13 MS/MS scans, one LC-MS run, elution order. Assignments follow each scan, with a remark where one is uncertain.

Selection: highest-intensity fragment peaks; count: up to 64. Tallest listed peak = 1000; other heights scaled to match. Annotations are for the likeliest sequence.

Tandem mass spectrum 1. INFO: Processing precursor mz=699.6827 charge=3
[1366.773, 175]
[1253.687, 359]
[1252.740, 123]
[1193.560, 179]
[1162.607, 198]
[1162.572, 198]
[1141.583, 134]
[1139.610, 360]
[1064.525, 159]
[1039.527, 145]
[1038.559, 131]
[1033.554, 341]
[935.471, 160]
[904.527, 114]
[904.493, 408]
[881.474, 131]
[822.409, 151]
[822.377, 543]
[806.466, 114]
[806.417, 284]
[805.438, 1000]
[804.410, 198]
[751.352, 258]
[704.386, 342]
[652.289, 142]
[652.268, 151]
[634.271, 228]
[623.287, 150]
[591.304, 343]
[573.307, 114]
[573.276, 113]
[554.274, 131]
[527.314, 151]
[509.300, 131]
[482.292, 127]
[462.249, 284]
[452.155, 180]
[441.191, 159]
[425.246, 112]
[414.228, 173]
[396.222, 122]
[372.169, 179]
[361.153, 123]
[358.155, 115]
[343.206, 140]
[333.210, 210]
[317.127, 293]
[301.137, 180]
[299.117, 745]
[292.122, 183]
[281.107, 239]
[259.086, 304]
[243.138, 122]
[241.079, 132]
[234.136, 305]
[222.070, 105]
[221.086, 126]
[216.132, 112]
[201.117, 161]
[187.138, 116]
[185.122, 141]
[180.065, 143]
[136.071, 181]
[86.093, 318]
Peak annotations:
333.210	y3
462.249	y4
591.304	y5
704.386	y6
805.438	y7
904.493	y8
1033.554	y9
1162.572	y10
452.155	b3
652.268	b5
751.352	b6
822.377	b7
935.471	b8
1064.525	b9
1193.560	b10
216.132	y2-H2O
573.276	y5-H2O
634.271	b5-H2O
361.153	C[Carbamidomethyl]SI internal
ID: YQC[Carbamidomethyl]SIVAIEEVTLEEVSK - 75%
Measured neutral mass: 2096.026 Da

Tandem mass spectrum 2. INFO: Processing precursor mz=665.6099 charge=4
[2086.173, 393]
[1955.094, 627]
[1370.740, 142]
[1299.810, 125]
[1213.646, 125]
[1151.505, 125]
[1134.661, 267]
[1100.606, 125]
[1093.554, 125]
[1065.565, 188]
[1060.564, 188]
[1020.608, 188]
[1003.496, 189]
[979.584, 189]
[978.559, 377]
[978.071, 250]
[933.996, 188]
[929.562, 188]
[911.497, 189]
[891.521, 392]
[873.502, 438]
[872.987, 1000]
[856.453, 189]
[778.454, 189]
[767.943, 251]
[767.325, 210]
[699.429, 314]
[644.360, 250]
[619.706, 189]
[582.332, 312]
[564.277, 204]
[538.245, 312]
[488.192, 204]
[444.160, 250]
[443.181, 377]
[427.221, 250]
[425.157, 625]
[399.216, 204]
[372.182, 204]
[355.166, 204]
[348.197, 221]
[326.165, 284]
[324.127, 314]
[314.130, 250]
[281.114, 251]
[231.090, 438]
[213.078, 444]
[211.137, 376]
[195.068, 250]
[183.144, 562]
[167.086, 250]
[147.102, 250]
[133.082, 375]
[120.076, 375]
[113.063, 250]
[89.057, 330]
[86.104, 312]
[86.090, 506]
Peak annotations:
778.454	y7
891.521	y8
1213.646	y10
767.943	y13++
872.987	y15++
582.332	y15+++
1955.094	y17
978.071	y17++
2086.173	y18
1065.565	b18++
873.502	y8-H2O
443.181	b4-H2O
ID: ETETLMPLPIHLAH[Carbamidomethyl]QLTFALAQK - 20% or ETETLMPLPIH[Carbamidomethyl]LAHQLTFALAQK - 20%
The doubt is over which residue is modified.
Measured neutral mass: 2658.410 Da

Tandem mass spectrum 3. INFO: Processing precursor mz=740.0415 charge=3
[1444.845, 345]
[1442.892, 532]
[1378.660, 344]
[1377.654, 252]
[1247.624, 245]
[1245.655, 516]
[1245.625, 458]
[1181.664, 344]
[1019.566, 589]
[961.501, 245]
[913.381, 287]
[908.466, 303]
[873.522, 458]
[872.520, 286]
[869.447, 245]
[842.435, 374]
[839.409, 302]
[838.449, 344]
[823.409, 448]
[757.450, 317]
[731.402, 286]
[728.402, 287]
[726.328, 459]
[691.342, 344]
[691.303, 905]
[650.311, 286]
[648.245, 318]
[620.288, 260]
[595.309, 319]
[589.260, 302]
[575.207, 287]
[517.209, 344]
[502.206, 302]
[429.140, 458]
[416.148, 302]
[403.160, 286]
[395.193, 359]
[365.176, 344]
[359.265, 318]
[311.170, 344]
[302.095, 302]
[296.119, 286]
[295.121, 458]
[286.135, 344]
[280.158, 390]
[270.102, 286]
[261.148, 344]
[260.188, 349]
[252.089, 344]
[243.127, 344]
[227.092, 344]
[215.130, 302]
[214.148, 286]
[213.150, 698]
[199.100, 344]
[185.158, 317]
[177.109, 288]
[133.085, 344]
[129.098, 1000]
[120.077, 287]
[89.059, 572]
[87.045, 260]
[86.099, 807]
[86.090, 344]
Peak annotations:
359.265	y3
872.520	y8
1245.625	y11
728.402	b6
842.435	b7
86.099	imm. L/I
ID: VLITDWNMPEM[Oxidation]N[Deamidated]GLDLVIK - 25%
Measured neutral mass: 2217.103 Da

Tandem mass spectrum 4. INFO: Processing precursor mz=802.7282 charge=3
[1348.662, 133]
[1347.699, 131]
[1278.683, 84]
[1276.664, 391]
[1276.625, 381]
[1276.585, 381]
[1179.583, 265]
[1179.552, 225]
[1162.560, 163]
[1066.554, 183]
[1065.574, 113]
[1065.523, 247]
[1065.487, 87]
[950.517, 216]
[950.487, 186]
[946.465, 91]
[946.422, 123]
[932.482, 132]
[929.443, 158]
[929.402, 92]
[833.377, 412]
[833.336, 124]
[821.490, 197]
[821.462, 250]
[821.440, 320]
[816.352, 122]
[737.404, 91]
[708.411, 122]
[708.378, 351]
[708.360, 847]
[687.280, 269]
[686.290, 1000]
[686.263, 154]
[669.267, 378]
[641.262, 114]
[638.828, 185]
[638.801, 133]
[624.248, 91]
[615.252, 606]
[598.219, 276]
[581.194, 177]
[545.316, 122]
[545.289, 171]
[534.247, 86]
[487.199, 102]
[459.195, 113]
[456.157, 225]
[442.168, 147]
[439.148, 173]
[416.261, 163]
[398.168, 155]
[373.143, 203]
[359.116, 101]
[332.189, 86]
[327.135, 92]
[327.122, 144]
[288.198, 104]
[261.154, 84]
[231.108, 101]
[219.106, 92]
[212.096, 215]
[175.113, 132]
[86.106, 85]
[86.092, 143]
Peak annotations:
288.198	y2
416.261	y3
708.360	y5
821.462	y6
950.487	y7
1065.523	y8
1179.552	y9
1276.625	y10
638.801	y10++
487.199	b4
615.252	b5
686.290	b6
932.482	y7-H2O
1162.560	y9-NH3
373.143	b3-NH3
598.219	b5-NH3
669.267	b6-NH3
929.402	b8-NH3
459.195	a4
359.116	NDE internal
398.168	APND internal
ID: QFNN[Ammonia-loss]QAFLIAPNDELYEQIR - 25% or QFN[Ammonia-loss]NQAFLIAPNDELYEQIR - 20% or QFNNQ[Ammonia-loss]AFLIAPNDELYEQIR - 15% or Q[Ammonia-loss]FNNQAFLIAPNDELYEQIR - 5%
The doubt is over which residue is modified.
Measured neutral mass: 2405.163 Da

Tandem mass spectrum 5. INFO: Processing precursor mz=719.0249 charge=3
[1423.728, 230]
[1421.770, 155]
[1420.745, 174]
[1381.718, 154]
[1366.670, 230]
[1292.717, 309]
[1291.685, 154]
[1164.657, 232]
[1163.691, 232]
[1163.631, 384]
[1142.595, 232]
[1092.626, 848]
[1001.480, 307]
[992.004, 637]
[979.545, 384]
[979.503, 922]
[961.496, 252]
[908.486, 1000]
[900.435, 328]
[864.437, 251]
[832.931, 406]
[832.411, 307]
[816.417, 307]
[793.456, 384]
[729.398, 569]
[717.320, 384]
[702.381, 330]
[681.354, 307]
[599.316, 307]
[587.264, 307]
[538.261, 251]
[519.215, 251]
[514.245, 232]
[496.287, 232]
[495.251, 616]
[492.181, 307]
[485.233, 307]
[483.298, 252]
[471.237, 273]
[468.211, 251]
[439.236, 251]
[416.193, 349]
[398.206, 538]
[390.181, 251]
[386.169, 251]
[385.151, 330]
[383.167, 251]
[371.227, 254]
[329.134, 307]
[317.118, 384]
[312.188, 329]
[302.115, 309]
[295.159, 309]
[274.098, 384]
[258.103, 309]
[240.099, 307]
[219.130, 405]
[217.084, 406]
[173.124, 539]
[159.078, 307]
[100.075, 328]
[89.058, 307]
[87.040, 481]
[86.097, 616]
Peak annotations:
495.251	y4
793.456	y6
908.486	y7
979.503	y8
1092.626	y9
1163.631	y10
1291.685	y11
1420.745	y12
992.004	y18++
961.496	y8-H2O
717.320	b8-H2O
86.097	imm. L/I
ID: ATGDFSGVEQALADLK[Carbamidomethyl]NFSK - 35%
Measured neutral mass: 2154.053 Da

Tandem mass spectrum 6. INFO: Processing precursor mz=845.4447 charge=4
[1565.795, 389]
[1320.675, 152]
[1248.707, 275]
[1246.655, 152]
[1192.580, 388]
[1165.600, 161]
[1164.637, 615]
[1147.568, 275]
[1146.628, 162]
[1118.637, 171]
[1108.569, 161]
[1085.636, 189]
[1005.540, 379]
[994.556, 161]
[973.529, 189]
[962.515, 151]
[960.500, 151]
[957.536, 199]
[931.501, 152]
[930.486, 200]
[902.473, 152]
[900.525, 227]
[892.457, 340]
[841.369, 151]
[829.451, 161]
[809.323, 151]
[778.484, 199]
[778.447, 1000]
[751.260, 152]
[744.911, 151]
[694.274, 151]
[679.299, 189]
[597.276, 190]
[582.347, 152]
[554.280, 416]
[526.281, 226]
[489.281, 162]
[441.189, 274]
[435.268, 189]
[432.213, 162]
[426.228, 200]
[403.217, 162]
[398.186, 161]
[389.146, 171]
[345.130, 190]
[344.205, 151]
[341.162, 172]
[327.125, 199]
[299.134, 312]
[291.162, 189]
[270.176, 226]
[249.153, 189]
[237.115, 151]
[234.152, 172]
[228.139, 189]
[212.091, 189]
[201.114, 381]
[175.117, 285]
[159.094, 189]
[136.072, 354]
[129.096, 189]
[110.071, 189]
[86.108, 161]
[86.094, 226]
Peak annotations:
957.536	y8
1085.636	y9
1248.707	y10
829.451	y15++
892.457	b9
1005.540	b10
1118.637	b11
1246.655	b13
1147.568	b23++
86.094	imm. L/I
110.071	imm. H
ID: LGVEAEVHGIIGATENMIGPAAYKPD[Carbamidomethyl]DILISK - 15% or LGVEAEVHGIIGATENMIGPAAYKPDD[Carbamidomethyl]ILISK - 15% or LGVEAEVHGIIGATENMIGPAAYKPDDILISK[Carbamidomethyl] - 5%
The doubt is over which residue is modified.
Measured neutral mass: 3377.750 Da

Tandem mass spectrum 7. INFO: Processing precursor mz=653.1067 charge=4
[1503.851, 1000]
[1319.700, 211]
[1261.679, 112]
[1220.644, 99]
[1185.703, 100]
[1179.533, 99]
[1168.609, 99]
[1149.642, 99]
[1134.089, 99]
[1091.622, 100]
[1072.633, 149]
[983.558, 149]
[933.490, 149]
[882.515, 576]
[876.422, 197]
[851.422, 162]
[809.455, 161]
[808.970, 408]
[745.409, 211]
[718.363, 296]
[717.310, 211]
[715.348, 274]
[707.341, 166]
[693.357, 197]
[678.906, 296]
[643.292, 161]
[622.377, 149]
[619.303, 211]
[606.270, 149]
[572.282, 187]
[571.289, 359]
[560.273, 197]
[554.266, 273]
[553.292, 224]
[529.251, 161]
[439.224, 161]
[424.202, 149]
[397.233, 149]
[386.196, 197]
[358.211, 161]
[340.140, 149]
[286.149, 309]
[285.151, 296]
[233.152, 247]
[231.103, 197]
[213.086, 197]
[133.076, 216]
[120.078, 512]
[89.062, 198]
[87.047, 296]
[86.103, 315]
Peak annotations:
1072.633	y9
678.906	y12++
1503.851	y13
808.970	y14++
882.515	y15++
285.151	b2
386.196	b3
571.289	b5
718.363	b6
439.224	b4-H2O
554.266	b5-NH3
358.211	a3
120.078	imm. F
ID: [Carbamidomethyl]-INTANFQFLFNLGLRMNLARAK - 40%
Measured neutral mass: 2608.398 Da

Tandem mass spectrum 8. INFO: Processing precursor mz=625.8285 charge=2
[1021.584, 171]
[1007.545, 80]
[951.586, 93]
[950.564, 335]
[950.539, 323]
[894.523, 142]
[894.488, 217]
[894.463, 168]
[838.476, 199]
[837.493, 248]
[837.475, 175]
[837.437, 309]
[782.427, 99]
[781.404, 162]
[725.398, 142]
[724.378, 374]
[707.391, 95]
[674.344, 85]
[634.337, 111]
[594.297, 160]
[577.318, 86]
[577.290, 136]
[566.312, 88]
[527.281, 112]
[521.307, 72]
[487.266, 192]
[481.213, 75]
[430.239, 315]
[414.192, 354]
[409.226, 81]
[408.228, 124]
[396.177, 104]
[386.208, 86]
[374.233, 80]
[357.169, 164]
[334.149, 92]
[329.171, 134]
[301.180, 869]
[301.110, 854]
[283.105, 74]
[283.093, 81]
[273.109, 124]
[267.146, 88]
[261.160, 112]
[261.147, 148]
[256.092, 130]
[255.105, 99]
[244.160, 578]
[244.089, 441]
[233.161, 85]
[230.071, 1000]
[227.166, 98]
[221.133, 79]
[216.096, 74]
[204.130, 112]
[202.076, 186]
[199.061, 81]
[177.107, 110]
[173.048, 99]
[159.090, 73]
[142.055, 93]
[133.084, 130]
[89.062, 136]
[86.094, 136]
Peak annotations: nothing assigned
ID: not identified
Measured neutral mass: 1249.642 Da

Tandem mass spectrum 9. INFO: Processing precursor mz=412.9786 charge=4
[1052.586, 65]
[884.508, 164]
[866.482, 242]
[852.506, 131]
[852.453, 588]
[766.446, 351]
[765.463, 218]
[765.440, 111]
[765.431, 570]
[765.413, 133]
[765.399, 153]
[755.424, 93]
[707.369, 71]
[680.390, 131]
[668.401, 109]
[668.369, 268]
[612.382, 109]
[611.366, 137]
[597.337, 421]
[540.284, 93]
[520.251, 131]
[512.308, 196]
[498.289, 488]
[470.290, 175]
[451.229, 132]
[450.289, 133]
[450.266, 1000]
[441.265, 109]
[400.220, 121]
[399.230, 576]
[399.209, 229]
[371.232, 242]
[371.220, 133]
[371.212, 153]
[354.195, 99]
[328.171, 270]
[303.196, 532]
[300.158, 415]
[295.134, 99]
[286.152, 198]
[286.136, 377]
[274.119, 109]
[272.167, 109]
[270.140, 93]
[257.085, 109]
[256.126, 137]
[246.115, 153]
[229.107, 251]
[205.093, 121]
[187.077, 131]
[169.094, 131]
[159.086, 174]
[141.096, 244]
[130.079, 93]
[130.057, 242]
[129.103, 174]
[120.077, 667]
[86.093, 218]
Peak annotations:
303.196	y3
450.266	y4
597.337	y5
668.369	y6
765.431	y7
852.453	y8
286.136	b3
399.230	b4
498.289	b5
611.366	b6
1052.586	b10
129.103	y1-H2O
866.482	b8-H2O
470.290	a5
256.126	SPA internal
441.265	DLVL internal
451.229	FFGV internal
520.251	PAFFG internal
86.093	imm. L/I
120.077	imm. F
ID: VADLVLWSPAFFGVK - 99%
Elemental formula: C82H121N17O19; Calculated mass: 1647.9025 Da; Precursor mass error: -10.4 ppm; Cleavages seen: 10 of 14; Organism: Helicobacter pylori; Measured neutral mass: 1647.885 Da

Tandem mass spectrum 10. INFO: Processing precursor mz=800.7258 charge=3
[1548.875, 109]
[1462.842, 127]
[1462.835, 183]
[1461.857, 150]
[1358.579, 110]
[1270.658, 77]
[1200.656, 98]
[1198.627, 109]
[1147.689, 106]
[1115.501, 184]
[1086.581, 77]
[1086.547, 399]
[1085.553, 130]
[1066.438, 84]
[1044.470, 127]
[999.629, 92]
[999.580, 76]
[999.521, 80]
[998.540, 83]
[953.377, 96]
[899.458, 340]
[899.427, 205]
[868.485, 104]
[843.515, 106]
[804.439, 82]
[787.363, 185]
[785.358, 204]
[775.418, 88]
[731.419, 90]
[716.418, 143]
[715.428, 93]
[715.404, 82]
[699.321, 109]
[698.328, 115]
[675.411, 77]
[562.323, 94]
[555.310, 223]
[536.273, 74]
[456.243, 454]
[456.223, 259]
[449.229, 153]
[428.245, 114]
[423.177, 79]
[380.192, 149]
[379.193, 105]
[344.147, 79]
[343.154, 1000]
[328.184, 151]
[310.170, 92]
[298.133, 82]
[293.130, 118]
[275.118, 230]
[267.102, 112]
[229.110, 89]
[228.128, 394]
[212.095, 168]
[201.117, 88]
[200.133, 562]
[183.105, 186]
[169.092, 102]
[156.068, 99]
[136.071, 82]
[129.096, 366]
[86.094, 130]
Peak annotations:
293.130	y2
698.328	y5
785.358	y6
310.170	b3-NH3
699.321	b7-NH3
86.094	imm. L/I
ID: QVVC[Carbamidomethyl]AASDGATAALSVISYLEHH at M+1 - 30%
Measured neutral mass: 2399.156 Da (M+1 peak)

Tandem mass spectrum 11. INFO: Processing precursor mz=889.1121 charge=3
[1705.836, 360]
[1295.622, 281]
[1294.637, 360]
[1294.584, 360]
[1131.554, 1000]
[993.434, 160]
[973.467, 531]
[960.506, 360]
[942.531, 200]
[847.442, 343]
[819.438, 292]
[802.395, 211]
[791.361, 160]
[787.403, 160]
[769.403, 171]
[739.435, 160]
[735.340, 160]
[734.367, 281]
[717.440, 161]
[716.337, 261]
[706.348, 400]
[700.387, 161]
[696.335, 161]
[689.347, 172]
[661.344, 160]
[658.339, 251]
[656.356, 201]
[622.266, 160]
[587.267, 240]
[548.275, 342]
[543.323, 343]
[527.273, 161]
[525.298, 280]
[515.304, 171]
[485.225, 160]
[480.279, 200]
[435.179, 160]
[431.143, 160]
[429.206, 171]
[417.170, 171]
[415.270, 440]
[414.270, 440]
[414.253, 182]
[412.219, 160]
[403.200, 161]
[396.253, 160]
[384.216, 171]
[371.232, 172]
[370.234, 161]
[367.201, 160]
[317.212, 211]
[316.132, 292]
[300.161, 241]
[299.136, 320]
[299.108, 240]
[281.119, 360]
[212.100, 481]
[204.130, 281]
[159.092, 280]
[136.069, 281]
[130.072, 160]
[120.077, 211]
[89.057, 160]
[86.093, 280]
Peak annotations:
414.270	y3
543.323	y4
658.339	y5
973.467	y7
1131.554	y9
1294.584	y10
1705.836	y14
787.403	y19+++
435.179	b4
847.442	b7
960.506	b8
525.298	y4-H2O
417.170	b4-H2O
716.337	b6-H2O
819.438	a7
299.136	PNS internal
412.219	LPNS internal
159.092	imm. W
ID: FGTEWIILPNSLYGTWEDEPIK[Carbamidomethyl] - 30%
Measured neutral mass: 2664.314 Da

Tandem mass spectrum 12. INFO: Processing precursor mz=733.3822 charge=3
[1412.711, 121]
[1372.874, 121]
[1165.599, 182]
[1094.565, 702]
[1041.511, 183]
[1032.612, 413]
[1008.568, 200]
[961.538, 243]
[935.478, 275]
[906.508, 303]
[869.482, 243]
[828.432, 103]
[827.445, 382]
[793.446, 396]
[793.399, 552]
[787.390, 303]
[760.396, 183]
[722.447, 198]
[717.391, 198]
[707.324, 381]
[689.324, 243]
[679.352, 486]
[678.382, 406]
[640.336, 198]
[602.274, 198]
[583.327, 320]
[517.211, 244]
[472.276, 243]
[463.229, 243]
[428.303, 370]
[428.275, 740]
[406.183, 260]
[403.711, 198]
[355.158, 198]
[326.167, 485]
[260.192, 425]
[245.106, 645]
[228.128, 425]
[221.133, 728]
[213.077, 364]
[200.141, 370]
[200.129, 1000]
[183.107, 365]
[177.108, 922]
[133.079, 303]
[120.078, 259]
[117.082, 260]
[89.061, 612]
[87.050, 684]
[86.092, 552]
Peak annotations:
260.192	y2
428.275	y4
678.382	y6
793.399	y7
906.508	y8
1094.565	y10
1165.599	y11
640.336	b6
787.390	b7
200.141	a2
326.167	LPD internal
120.078	imm. F
ID: NLPDLSFFVASTLN[Deamidated]SYPALK - 90%
Elemental formula: C103H156N22O31; Calculated mass: 2197.1307 Da; Precursor mass error: -2.7 ppm; Cleavages seen: 9 of 19; Measured neutral mass: 2197.125 Da

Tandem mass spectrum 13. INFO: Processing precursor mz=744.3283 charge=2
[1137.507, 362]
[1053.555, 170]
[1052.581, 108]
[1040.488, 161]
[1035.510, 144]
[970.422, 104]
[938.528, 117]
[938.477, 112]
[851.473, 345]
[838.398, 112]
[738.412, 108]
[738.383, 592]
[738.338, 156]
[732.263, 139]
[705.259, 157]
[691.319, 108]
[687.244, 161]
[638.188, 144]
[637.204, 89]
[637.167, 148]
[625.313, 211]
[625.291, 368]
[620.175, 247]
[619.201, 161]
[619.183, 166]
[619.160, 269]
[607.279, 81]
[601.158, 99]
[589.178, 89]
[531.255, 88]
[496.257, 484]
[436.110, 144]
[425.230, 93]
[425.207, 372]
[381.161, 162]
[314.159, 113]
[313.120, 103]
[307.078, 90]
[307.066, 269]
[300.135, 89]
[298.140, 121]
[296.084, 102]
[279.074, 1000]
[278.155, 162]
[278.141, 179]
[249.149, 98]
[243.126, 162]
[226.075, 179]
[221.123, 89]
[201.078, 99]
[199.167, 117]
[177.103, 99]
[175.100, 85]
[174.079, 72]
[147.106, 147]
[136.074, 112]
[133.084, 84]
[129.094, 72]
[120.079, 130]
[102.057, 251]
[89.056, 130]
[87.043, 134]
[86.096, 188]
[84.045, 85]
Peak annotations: nothing assigned
ID: no peptide assigned
Measured neutral mass: 1486.642 Da

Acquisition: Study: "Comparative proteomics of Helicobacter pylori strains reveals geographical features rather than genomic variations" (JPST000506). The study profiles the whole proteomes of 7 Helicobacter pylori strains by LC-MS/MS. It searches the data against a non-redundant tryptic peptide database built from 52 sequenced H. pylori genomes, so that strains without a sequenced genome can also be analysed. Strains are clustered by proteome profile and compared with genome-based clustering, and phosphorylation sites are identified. Sample conditions: organism: Helicobacter pylori. Cleaved with trypsin.